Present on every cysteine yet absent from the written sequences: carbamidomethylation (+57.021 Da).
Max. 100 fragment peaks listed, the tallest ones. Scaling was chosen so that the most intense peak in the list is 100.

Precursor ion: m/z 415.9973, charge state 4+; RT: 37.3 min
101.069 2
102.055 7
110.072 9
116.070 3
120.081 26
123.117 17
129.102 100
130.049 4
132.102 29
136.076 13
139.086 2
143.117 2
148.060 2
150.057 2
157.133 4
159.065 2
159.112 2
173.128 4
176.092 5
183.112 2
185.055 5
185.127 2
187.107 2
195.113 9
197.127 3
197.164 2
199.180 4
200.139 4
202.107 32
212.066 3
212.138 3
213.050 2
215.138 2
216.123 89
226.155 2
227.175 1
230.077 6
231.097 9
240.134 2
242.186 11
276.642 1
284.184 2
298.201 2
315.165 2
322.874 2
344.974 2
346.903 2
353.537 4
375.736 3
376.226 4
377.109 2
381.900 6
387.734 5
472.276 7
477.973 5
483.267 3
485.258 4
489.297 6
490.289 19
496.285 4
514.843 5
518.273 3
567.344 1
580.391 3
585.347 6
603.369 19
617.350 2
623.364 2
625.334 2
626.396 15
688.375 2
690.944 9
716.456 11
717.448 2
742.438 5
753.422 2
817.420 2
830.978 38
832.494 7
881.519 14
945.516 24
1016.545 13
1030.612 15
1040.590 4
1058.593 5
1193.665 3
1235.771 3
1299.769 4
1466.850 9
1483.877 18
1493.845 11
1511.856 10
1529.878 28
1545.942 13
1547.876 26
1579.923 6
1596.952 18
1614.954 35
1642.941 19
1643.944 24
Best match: DNM(ox)KKALKLLKTEL (0.99)
Modified residues: oxidation on M3; Elemental formula: C73H133N19O22S; Theoretical neutral mass: 1659.9593 Da; Precursor error: +0.5 ppm; Bond coverage: 10 of 13; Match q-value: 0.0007; Protein: Anterior gradient protein 2 homolog (Agr2, O88312)
Matched peaks: 102.055 -> imm(E), 132.102 -> y(1), 212.066 -> b(2)-H2O, 213.050 -> b(2)-NH3, 230.077 -> b(2), 353.537 -> b(9) 3+, 377.109 -> b(3), 472.276 -> y(4)-H2O, 477.973 -> y(12) 3+, 490.289 -> y(4), 514.843 -> y(9) 2+, 518.273 -> internal NM(ox)KK, 603.369 -> y(5), 716.456 -> y(6), 753.422 -> b(7)-CH4SO, 817.420 -> b(7), 881.519 -> b(8)-CH4SO, 945.516 -> b(8), 1030.612 -> a(9), 1040.590 -> b(9)-H2O, 1058.593 -> b(9), 1299.769 -> b(11), 1511.856 -> b(13)-H2O, 1529.878 -> b(13), 1545.942 -> y(13)

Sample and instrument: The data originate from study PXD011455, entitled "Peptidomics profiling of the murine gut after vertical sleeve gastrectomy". The sample was obtained from Mus musculus. Sample details: extract: 80% acetonitrile supernatant, HLB solid phase extraction, reduced and alkylated peptides. Digestion enzyme: none used. The measurements were made on Q Exactive.